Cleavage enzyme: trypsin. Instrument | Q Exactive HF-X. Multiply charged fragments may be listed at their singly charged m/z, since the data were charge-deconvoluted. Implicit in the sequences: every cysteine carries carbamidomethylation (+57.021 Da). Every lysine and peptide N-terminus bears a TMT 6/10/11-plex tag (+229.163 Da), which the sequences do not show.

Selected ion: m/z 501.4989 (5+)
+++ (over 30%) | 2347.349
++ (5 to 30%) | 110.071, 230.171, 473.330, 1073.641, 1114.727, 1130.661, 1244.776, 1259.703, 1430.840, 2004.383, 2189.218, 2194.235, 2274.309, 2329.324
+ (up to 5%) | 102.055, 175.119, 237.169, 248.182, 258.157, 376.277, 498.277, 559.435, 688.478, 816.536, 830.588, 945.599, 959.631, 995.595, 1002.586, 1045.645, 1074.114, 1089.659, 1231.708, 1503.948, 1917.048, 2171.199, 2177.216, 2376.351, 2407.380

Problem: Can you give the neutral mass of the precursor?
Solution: 2502.458 Da, obtained as 5 × (m/z − 1.00728).

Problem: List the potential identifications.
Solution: KTQQEGEEREKPK (99%)

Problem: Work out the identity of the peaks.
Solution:
mz,ion
102.06,immonium E
230.17,whole tag
237.17,y2^2
376.28,y1
473.33,y2
559.44,a1
688.48,b2
816.54,b3
830.59,y3
959.63,y4
1045.65,a5
1073.64,b5
1130.66,b6
1231.71,a7
1244.78,y6
1259.70,b7
1430.84,y8
1917.05,y12